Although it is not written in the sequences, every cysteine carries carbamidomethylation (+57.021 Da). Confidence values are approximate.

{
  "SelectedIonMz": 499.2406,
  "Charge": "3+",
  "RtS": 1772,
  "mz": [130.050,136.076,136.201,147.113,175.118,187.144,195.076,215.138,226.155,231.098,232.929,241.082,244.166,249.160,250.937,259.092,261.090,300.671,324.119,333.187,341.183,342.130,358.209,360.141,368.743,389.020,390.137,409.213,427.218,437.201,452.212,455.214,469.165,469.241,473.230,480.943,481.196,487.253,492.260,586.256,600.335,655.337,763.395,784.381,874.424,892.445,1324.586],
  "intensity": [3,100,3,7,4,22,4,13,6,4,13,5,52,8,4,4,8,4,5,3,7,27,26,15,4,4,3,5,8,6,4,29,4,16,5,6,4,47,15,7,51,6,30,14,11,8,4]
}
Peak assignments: imm. Y at 136.076, y1 at 147.113, int. TL-CO at 187.144, int. TL at 215.138, y2-H2O at 226.155, a2 at 231.098, b2-H2O at 241.082, y2 at 244.166, b2 at 259.092, int. ME at 261.090, y5²⁺ at 300.671, y3-NH3 at 341.183, b3-H2O at 342.130, y3 at 358.209, b3 at 360.141, b4-H2O at 455.214, y4-H2O at 469.241, b4 at 473.230, y4 at 487.253, b5-H2O at 586.256, y5 at 600.335, y6 at 763.395, y7-H2O at 874.424, y7 at 892.445
Top hit: EETLMEYLENPK
ID confidence: 0.99
Mods: none
Calculated monoisotopic mass: 1494.6912 Da
Matched intensity: 79%
Observed mass: 1494.700 Da
Order not shown by the fragments: none

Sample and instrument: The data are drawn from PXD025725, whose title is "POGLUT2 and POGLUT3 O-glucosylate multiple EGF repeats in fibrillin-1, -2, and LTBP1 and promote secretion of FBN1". This sample is of Homo sapiens origin. Recorded for this sample: strain: HEK293T; material: recombinant protein purified from conditioned medium; genotype: wild type; protein: FBN1 C-terminal fragment. The protein sample was treated with trypsin for digestion. Acquisition: HCD on Q Exactive.